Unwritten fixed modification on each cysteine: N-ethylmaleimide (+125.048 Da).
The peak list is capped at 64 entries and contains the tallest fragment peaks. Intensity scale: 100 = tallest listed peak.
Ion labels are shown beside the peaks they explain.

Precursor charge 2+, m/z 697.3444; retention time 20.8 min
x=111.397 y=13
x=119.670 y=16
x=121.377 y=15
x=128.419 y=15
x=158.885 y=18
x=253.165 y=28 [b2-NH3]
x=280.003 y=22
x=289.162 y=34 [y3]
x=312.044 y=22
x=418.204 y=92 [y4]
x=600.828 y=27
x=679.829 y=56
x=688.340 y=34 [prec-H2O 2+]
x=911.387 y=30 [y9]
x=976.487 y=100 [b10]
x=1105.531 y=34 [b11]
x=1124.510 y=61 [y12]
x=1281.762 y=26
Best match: LRGGVGGTYDEGGR (90%)
Chemical formula: C57H92N20O21; Monoisotopic mass: 1392.6746 Da; Error: -0.2 ppm; Share of listed intensity explained: 64%; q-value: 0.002

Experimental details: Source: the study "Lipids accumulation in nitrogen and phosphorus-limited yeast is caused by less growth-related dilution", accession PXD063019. Species in the dataset: Yarrowia lipolytica and Rhodotorula toruloides. Sample conditions: strain: IFO0880; material: cells; method: label-free data-dependent acquisition, Orbitrap Fusion Lumos. Proteolysis was carried out with trypsin. The technique used to fragment the peptides was HCD.